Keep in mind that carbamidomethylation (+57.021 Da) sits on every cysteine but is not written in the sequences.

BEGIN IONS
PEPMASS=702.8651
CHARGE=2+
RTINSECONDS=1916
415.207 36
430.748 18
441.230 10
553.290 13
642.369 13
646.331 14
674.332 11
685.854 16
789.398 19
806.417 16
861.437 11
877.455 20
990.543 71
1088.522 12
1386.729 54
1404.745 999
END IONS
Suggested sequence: LWDLATGESTRR (probable)
Formula: C60H97N19O20; Monoisotopic mass: 1403.7157 Da; Error: -0.1 ppm; Intensity explained: 89%; Cleavages seen: 5 of 11; Residues whose order the peaks leave open: T6-R12
Peak assignments: b3 415.207, y10^2 553.290, y11^2 646.331, y7-NH3 789.398, y7 806.417, y8 877.455, y9 990.543, precursor 1404.745

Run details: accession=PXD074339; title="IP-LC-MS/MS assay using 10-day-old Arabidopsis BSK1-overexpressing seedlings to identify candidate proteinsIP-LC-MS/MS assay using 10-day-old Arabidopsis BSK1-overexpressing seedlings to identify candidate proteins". This one is from Arabidopsis thaliana. Peptides were produced with trypsin as the protease. The instrument was timsTOF Pro, and the fragmentation method was CID.